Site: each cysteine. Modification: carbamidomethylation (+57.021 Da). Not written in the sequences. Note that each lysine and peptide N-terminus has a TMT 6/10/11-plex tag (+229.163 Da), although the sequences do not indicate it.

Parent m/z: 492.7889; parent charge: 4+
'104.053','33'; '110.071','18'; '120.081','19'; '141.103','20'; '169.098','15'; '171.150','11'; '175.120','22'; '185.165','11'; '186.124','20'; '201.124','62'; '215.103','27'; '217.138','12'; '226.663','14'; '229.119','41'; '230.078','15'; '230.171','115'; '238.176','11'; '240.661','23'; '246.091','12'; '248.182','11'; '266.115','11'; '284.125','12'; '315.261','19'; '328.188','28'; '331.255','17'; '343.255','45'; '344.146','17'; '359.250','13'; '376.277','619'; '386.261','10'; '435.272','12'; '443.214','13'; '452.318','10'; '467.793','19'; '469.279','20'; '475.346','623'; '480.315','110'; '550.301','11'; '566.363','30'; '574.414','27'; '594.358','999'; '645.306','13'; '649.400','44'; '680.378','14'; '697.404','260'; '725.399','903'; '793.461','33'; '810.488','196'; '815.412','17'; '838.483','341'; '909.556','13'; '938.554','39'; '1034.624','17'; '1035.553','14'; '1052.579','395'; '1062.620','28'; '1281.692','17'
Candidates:
1. LHNMIVDLDNVVK (secure, 99%)
PTMs: only the fixed ones; Elemental formula: C82[13C]8H152N20[15N]2O24S; Error: -0.7 ppm; Explained intensity: 91%; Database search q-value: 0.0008; Source protein: MICOS complex subunit MIC60 (IMMT, Q16891); Location: 331-343; Residues the ladder does not order: L8-N10
Ions assigned: y(1) (376.277), y(2) (475.346), y(2)++ (238.176), y(3) (574.414), b(1) (343.255), b(2) (480.315), b(2)++ (240.661), b(3) (594.358), b(4) (725.399), b(5) (838.483), b(6)++ (469.279), b(7) (1052.579), y(1)-NH3 (359.250), b(7)-NH3 (1035.553), a(1) (315.261), a(2) (452.318), a(3) (566.363), a(4) (697.404), a(5) (810.488), int. DL-CO (201.124), int. VD (215.103), int. DL (229.119), int. DN (230.078), int. NM (246.091), int. IVD (328.188), int. DLD (344.146), int. VDLD (443.214), Imm-M (104.053), Imm-H (110.071), tag ion (230.171)

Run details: Sampled organism(s): Homo sapiens. Experimental condition: strain: iPSC line with NKX2-1 GFP and SFTPC tdTomato reporters; material: iPSC-derived alveolar epithelial type 2 cells; genotype: doxycycline-inducible KRAS G12D in AAVS1; extract: whole proteome; tmt mix: doxycycline vs vehicle. enzyme=trypsin. Measured on Q Exactive HF-X. Charge deconvolution was applied to those fragments whose charge was readable.